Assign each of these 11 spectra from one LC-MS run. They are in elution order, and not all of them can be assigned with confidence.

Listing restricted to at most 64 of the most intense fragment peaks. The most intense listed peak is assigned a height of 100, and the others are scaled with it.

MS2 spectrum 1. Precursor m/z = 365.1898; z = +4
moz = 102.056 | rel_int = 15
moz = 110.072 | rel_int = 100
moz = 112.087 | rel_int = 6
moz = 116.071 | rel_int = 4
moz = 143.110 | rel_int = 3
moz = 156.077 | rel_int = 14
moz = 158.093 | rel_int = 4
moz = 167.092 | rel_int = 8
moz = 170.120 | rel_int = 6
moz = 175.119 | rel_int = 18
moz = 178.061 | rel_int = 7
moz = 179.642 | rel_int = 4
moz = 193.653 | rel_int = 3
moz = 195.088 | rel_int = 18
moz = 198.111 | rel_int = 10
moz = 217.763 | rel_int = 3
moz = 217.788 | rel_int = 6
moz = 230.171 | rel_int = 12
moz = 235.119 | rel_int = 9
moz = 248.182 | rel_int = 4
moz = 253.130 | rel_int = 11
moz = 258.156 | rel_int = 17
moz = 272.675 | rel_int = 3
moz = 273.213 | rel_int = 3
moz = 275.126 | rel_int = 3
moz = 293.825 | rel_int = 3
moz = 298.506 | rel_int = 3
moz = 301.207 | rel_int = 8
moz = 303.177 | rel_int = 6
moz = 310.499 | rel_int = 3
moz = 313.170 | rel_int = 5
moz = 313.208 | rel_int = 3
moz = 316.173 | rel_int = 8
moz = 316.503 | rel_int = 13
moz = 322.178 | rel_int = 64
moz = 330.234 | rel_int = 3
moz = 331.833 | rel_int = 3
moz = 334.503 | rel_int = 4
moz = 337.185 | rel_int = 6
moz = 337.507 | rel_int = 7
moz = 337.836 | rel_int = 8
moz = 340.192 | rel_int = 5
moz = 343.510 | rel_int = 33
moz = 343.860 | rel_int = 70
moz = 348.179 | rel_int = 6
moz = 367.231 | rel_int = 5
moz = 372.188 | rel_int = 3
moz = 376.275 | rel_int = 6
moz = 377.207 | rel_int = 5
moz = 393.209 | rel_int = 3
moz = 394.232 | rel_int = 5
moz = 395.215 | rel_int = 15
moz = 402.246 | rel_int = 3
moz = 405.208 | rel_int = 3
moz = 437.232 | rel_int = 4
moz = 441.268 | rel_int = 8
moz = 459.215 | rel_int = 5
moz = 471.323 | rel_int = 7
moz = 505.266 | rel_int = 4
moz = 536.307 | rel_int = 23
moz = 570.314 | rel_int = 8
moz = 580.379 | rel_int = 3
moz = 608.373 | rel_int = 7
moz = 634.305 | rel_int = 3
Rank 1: unknown

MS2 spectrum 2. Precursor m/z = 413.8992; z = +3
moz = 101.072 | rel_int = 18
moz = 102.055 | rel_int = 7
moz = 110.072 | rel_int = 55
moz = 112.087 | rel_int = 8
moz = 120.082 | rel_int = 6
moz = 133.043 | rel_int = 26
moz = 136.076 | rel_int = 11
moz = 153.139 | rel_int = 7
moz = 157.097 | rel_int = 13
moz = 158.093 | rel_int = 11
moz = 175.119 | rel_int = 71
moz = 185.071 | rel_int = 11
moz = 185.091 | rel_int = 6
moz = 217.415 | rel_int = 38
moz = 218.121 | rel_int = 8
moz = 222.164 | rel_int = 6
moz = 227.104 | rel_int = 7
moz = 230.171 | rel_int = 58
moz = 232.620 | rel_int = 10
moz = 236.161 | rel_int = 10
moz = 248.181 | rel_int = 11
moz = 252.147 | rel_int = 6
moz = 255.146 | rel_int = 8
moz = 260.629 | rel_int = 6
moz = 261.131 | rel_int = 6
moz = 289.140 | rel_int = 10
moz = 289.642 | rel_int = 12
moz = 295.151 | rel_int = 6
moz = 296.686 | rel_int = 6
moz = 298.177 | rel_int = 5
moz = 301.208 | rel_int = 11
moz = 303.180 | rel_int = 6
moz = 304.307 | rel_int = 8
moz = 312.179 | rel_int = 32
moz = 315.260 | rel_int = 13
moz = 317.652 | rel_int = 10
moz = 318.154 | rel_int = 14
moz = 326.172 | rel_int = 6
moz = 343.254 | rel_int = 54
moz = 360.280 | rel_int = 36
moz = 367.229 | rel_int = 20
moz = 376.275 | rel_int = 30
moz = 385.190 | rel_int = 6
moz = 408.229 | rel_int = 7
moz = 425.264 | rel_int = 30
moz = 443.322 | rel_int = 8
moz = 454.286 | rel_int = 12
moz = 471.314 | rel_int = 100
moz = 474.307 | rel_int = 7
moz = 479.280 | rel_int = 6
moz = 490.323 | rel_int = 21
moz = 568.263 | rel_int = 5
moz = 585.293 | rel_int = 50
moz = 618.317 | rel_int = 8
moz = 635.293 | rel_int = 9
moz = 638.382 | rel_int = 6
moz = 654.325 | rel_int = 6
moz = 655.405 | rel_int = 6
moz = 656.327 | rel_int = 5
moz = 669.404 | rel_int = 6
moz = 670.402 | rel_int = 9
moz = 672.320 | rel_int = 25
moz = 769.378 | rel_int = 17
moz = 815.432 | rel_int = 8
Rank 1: (tmt)-IQPSC(cam)IHR
Chance of being right: 99%
Fragment matches: [(175.119, "y1"), (312.179, "y2"), (425.264, "y3"), (585.293, "y4"), (672.320, "y5"), (769.378, "y6"), (385.190, "y6^2"), (343.254, "b1"), (471.314, "b2"), (655.405, "b4"), (815.432, "b5"), (158.093, "y1-NH3"), (295.151, "y2-NH3"), (568.263, "y4-NH3"), (454.286, "b2-NH3"), (315.260, "a1"), (443.322, "a2"), (408.229, "p-NH3^3"), (157.097, "int PS-CO"), (185.091, "int PS"), (101.072, "Q immonium"), (110.072, "H immonium"), (112.087, "R-NH3 immonium"), (133.043, "C(cam) immonium"), (230.171, "tag ion")]

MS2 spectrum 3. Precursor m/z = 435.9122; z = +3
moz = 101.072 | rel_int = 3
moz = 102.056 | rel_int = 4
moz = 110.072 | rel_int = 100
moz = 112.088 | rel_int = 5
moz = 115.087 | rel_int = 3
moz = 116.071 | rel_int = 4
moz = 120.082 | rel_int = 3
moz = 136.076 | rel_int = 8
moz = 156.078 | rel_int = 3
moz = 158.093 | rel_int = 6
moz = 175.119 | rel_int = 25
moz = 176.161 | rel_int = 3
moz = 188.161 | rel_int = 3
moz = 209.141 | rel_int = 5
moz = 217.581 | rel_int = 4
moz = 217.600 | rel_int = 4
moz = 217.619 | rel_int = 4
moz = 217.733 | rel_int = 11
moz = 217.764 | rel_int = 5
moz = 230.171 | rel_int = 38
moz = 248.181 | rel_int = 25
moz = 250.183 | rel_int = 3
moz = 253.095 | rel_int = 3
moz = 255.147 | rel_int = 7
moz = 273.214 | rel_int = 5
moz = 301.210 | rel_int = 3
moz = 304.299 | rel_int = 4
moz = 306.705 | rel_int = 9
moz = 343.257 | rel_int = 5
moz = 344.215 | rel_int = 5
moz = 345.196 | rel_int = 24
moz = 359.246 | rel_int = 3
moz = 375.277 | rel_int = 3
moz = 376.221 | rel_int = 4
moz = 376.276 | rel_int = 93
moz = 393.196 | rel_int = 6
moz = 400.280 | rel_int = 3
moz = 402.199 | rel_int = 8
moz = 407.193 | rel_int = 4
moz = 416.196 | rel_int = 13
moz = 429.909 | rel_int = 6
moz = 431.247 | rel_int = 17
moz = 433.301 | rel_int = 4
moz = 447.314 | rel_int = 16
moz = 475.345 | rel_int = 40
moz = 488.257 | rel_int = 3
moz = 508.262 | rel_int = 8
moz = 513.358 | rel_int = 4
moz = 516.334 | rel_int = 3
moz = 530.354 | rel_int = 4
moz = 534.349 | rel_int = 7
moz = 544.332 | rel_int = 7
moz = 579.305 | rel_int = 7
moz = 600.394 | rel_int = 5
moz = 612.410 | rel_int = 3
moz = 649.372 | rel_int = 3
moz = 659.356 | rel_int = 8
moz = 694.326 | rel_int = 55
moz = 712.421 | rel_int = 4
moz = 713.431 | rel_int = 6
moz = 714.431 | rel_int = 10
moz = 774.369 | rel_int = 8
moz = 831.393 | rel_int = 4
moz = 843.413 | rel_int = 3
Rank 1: (tmt)-N(deam)YADHVK(tmt)
Chance of being right: 98%
Fragment matches: [(376.276, "y1"), (475.345, "y2"), (612.410, "y3"), (306.705, "y3^2"), (345.196, "b1"), (508.262, "b2"), (579.305, "b3"), (694.326, "b4"), (831.393, "b5"), (416.196, "b5^2"), (359.246, "y1-NH3"), (407.193, "b5-H2O^2"), (429.909, "p-H2O^3"), (253.095, "int DH"), (110.072, "H immonium"), (136.076, "Y immonium"), (230.171, "tag ion")]

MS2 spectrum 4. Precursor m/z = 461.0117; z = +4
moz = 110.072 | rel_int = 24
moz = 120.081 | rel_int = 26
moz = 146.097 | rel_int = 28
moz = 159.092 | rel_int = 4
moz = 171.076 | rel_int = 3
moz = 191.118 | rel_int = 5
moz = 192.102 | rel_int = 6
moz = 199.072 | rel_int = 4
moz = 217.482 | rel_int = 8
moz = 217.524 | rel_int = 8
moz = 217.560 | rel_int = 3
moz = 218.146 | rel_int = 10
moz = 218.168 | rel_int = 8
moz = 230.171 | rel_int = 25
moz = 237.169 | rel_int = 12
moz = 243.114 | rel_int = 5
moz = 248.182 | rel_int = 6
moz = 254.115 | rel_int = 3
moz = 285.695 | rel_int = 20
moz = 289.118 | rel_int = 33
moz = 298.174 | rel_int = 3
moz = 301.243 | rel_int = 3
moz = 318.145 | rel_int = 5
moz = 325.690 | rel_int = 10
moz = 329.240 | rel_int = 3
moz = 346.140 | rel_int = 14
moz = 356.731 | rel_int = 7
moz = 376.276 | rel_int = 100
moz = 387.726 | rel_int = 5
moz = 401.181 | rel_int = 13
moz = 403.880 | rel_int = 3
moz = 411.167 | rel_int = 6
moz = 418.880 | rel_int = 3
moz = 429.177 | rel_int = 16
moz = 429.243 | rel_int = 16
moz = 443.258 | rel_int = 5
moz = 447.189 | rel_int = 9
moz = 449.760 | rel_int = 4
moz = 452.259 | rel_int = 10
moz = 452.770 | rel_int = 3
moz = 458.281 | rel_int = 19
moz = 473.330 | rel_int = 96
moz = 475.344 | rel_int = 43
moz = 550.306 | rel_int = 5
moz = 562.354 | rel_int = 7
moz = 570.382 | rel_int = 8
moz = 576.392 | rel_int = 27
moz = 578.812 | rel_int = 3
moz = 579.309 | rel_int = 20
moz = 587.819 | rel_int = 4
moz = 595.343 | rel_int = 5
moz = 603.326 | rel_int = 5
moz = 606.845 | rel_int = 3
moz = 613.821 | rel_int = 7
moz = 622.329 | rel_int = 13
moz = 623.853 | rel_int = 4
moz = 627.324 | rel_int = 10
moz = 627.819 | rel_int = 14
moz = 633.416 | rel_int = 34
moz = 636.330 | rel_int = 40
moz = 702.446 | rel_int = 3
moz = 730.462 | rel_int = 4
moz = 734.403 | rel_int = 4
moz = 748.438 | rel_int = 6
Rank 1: (tmt)-VEHFRW(ox)GNPPK(tmt)
Chance of being right: 70%
Fragment matches: [(376.276, "y1"), (473.330, "y2"), (237.169, "y2^2"), (570.382, "y3"), (285.695, "y3^2"), (623.853, "y8^2"), (329.240, "b1"), (458.281, "b2"), (595.343, "b3"), (298.174, "b3^2"), (449.760, "b5^2"), (579.309, "b7^2"), (636.330, "b8^2"), (627.324, "b8-H2O^2"), (627.819, "b8-NH3^2"), (301.243, "a1"), (110.072, "H immonium"), (120.081, "F immonium"), (159.092, "W immonium"), (230.171, "tag ion")]

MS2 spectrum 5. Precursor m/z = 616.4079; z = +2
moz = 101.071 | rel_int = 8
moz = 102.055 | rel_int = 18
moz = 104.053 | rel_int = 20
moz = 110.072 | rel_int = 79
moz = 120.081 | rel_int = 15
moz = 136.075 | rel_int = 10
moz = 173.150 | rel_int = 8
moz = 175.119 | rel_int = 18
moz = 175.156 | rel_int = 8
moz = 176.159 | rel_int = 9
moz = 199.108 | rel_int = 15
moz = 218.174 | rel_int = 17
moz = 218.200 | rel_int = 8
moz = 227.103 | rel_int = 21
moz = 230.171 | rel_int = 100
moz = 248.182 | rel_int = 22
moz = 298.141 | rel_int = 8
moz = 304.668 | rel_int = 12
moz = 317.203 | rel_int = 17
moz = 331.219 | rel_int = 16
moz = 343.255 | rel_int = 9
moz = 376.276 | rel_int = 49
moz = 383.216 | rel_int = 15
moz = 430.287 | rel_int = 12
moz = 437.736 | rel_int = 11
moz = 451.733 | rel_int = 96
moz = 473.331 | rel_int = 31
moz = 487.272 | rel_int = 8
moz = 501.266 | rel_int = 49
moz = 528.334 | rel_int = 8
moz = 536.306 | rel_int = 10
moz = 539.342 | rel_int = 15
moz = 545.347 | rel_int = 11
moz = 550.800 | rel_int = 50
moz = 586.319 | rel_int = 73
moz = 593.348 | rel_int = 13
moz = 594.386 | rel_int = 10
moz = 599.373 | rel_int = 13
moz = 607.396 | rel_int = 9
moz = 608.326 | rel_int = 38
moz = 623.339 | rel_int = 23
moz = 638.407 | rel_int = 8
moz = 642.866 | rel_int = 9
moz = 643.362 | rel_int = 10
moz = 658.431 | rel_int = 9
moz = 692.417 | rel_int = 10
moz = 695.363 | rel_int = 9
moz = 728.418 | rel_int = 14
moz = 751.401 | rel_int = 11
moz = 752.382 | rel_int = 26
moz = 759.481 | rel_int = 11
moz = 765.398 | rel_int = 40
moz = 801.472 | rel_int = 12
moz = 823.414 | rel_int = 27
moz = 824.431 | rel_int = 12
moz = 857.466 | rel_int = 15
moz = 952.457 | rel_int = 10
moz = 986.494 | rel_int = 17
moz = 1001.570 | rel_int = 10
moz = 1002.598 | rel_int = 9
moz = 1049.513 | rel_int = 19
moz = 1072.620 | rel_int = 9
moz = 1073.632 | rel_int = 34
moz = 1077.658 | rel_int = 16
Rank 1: (tmt)-TITLTPK(tmt)
Chance of being right: 70%
Fragment matches: [(376.276, "y1"), (473.331, "y2"), (331.219, "b1"), (545.347, "b3"), (658.431, "b4"), (759.481, "b5"), (607.396, "p-H2O^2"), (230.171, "tag ion")]

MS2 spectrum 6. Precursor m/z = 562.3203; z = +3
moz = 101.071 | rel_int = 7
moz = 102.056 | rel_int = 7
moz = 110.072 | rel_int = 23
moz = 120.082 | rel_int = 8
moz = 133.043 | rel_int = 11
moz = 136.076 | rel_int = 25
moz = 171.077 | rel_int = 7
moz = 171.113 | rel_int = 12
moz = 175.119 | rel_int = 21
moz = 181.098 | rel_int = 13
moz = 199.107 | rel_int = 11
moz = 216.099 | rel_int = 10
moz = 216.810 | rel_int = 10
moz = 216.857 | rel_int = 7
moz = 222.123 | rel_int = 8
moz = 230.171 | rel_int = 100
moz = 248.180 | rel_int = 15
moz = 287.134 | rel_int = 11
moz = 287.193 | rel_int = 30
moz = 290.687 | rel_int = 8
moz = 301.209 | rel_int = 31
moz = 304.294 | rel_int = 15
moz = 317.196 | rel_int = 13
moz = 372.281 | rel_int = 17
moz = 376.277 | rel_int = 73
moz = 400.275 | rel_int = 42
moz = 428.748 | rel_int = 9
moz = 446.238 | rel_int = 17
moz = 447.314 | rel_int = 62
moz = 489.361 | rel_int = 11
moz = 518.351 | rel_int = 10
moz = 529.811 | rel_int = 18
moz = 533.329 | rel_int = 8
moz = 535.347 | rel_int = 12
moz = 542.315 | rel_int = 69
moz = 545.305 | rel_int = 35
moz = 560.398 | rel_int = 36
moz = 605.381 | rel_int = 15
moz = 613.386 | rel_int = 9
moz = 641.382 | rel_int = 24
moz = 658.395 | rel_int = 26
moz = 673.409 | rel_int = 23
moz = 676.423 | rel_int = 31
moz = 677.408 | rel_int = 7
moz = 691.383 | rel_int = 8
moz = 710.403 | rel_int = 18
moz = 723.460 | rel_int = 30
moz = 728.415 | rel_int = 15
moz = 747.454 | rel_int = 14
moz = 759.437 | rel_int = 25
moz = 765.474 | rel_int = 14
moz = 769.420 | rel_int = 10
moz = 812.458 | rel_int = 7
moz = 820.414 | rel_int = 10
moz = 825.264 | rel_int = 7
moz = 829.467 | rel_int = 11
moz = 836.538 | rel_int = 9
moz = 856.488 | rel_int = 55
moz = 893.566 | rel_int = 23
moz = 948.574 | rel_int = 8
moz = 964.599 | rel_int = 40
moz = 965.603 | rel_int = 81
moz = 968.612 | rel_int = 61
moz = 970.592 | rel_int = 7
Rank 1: (tmt)-AP(ox)QVSTPTLVEAAR
Chance of being right: 75%
Fragment matches: [(175.119, "y1"), (317.196, "y3"), (446.238, "y4"), (545.305, "y5"), (658.395, "y6"), (759.437, "y7"), (856.488, "y8"), (428.748, "y8^2"), (301.209, "b1"), (542.315, "b3"), (641.382, "b4"), (728.415, "b5"), (829.467, "b6"), (710.403, "b5-H2O"), (613.386, "a4"), (101.071, "Q immonium"), (102.056, "E immonium"), (230.171, "tag ion")]

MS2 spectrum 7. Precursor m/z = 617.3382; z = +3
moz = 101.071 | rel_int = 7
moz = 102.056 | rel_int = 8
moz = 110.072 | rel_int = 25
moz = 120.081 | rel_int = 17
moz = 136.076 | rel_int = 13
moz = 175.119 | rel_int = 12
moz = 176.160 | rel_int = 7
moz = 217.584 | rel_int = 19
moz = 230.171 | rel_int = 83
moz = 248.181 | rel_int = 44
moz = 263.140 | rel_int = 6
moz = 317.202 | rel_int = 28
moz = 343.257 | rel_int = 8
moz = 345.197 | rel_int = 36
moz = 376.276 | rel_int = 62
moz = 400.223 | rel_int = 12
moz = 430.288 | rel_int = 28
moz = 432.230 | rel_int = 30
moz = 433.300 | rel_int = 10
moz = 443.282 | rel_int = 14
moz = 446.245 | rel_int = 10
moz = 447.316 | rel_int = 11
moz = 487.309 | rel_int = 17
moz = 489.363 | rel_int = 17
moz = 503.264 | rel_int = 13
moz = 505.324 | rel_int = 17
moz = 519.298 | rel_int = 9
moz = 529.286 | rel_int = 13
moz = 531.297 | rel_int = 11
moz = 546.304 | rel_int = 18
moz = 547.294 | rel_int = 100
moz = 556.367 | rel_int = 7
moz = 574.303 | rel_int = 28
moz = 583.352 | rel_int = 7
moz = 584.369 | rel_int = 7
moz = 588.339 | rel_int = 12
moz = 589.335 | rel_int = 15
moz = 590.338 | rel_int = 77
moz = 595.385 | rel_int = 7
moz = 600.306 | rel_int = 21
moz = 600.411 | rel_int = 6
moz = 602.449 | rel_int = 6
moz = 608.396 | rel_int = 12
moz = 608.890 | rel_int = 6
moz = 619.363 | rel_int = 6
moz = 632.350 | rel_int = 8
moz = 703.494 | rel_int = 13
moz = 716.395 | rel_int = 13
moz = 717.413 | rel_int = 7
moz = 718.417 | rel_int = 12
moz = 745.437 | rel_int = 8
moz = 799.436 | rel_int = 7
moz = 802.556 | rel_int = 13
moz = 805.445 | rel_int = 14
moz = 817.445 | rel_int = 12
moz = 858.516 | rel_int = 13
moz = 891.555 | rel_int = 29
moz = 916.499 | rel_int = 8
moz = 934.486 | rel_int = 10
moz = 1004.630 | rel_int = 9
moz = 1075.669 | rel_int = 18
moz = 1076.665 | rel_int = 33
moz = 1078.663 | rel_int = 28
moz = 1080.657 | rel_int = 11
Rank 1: (tmt)-VC(cam)VQTVESGAMT(-h2o)K(tmt)
Chance of being right: 35%
Fragment matches: [(376.276, "y1"), (718.417, "y5"), (805.445, "y6"), (934.486, "y7"), (588.339, "b3"), (716.395, "b4"), (817.445, "b5"), (799.436, "b5-H2O"), (101.071, "Q immonium"), (102.056, "E immonium"), (230.171, "tag ion")]

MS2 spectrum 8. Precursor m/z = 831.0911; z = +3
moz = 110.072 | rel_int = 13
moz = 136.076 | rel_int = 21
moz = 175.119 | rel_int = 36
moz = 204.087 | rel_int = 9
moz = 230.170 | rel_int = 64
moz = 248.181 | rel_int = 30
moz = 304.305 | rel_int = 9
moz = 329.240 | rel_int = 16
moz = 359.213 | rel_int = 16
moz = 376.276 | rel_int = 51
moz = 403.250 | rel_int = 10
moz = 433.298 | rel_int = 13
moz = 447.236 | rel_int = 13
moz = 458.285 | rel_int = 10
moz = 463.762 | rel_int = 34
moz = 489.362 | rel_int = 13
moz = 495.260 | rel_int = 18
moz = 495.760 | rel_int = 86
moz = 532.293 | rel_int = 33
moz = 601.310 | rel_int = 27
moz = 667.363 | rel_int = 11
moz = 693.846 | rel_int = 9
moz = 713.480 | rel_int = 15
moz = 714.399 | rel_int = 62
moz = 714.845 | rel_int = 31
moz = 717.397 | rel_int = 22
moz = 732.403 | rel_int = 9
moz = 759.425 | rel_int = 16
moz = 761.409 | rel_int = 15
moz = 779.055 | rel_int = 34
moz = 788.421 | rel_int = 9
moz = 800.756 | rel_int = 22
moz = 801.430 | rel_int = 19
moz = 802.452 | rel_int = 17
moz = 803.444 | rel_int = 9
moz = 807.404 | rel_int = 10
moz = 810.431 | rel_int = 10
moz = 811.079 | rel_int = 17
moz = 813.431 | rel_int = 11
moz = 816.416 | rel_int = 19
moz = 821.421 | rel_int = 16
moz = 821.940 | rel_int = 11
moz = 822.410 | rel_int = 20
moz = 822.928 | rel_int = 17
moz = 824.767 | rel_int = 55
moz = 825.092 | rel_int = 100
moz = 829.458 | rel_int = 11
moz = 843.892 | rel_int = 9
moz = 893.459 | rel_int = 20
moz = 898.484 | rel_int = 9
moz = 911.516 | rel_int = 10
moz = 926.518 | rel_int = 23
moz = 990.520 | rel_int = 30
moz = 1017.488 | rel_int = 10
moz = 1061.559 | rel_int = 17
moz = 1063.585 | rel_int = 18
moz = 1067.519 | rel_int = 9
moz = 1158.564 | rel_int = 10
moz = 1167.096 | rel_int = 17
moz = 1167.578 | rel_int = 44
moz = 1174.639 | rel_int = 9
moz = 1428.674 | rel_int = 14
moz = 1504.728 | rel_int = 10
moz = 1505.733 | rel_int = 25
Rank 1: (tmt)-EVAYLGNEVSDEEC(cam)LK(tmt)R + a sodium ion in place of a proton (+21.982 Da) (site open)
Chance of being right: 40%
Fragment matches: [(175.119, "y1"), (403.250, "y4^2"), (1063.585, "y6"), (532.293, "y6^2"), (693.846, "y9^2"), (843.892, "y12^2"), (1017.488, "y15^2"), (359.213, "b1"), (458.285, "b2"), (1428.674, "b11"), (825.092, "p-H2O^3"), (136.076, "Y immonium"), (230.170, "tag ion")]

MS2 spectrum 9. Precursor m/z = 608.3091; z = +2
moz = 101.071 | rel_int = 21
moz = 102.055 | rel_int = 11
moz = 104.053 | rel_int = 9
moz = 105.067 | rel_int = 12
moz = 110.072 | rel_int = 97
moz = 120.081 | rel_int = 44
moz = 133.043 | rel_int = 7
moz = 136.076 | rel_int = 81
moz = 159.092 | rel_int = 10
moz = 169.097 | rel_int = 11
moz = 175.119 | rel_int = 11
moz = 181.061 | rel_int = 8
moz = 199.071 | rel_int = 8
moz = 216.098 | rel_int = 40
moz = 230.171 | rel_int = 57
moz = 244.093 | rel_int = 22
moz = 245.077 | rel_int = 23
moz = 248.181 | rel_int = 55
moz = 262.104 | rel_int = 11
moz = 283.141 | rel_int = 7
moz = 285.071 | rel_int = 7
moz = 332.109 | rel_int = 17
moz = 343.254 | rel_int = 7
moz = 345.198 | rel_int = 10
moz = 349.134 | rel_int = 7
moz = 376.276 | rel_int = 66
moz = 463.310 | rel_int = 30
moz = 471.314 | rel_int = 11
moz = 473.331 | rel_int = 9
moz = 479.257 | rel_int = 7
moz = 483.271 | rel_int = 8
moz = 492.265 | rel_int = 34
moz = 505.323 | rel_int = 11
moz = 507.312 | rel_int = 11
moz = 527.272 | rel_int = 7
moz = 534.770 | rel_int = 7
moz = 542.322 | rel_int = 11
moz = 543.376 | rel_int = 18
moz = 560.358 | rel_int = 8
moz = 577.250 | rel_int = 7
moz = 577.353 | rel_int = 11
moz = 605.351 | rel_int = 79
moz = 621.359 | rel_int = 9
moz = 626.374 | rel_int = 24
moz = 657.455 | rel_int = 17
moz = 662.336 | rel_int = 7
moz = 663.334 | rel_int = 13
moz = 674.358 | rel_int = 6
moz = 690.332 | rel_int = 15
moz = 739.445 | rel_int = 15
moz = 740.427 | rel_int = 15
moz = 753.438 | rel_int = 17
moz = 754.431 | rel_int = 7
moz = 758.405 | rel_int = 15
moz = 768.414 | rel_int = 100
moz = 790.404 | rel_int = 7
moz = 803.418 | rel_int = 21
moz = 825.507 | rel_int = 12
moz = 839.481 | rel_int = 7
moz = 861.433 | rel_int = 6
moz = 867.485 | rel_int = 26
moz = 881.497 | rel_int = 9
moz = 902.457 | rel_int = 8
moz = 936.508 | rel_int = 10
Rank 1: (tmt)-DFIYVSQD
Chance of being right: 99%
Fragment matches: [(262.104, "y2"), (349.134, "y3"), (345.198, "b1"), (492.265, "b2"), (605.351, "b3"), (768.414, "b4"), (867.485, "b5"), (244.093, "y2-H2O"), (245.077, "y2-NH3"), (332.109, "y3-NH3"), (936.508, "b6-H2O"), (577.353, "a3"), (101.071, "Q immonium"), (120.081, "F immonium"), (136.076, "Y immonium"), (230.171, "tag ion")]

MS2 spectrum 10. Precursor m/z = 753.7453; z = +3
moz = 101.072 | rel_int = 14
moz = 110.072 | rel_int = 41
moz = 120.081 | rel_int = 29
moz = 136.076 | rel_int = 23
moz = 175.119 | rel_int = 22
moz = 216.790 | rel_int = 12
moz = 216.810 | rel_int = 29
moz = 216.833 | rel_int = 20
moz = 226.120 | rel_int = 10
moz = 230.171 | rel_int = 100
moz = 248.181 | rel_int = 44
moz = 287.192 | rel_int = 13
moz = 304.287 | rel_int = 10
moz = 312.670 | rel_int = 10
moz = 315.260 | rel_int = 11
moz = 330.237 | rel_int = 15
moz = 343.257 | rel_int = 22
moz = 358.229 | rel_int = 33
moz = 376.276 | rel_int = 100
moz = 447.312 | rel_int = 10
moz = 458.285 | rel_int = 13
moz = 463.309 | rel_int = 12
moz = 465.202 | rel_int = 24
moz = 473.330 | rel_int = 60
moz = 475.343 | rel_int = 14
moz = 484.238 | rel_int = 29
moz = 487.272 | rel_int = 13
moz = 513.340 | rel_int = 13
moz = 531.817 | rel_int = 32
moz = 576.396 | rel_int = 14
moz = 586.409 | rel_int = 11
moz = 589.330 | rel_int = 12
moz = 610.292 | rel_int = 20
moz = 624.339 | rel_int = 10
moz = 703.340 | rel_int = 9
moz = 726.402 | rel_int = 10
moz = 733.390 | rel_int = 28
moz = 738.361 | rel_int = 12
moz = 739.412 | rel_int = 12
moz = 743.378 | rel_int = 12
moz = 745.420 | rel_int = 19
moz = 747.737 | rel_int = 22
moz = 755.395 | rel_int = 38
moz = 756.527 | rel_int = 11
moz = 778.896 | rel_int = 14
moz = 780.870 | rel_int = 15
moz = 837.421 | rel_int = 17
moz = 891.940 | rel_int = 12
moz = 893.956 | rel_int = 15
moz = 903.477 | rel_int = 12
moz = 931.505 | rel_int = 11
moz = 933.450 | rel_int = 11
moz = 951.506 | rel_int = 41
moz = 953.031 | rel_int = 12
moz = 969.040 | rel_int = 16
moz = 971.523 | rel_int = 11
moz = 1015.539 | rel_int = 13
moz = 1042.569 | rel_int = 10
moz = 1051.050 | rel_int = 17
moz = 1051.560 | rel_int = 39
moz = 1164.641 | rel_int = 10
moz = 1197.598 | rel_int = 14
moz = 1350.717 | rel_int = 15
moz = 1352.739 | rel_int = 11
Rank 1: not identified

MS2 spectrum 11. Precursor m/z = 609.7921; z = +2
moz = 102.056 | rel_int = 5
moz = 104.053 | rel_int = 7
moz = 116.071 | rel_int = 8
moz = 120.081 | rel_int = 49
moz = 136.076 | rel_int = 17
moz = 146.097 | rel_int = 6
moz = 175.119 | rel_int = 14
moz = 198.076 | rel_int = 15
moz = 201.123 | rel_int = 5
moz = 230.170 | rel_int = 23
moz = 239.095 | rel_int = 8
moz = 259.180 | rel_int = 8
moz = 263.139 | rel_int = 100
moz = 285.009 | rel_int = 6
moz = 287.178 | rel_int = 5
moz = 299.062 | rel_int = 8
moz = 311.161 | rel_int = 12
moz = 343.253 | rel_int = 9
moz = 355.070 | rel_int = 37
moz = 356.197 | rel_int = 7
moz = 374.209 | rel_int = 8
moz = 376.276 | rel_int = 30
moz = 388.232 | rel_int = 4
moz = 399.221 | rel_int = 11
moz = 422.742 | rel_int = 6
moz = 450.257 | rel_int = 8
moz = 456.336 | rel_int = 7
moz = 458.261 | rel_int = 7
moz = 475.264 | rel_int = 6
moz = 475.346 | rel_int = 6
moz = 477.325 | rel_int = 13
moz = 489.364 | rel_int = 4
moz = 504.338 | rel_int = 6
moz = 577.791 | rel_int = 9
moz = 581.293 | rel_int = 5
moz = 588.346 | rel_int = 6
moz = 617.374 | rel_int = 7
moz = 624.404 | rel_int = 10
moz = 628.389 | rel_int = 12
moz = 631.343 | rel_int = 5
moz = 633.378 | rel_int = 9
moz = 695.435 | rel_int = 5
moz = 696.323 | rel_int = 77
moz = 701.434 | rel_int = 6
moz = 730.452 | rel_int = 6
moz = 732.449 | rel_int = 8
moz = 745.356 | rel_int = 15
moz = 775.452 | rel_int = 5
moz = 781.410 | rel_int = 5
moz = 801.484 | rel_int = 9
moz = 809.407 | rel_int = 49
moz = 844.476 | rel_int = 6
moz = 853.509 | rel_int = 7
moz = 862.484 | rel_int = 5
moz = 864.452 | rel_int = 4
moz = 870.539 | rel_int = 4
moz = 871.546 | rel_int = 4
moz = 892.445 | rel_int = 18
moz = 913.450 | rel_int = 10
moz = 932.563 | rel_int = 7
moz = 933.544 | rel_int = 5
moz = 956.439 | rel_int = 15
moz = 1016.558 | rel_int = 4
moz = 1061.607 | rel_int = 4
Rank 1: (tmt)-GYMDLM(ox)PF
Chance of being right: 98%
Fragment matches: [(263.139, "y2"), (450.257, "b2"), (581.293, "b3"), (696.323, "b4"), (809.407, "b5"), (956.439, "b6"), (892.445, "b6-CH4SO"), (781.410, "a5"), (577.791, "p-CH4SO^2"), (104.053, "M immonium"), (120.081, "F immonium"), (136.076, "Y immonium"), (230.170, "tag ion")]

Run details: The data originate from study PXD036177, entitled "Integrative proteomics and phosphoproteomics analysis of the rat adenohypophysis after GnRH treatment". Organism(s): Rattus norvegicus. The sample: material: adenohypophysis; multiplexed conditions: negative control and GnRH (gonadorelin) treated. Protein cleavage by trypsin. The mass spectrometer used was Q Exactive HF, with HCD as the fragmentation method.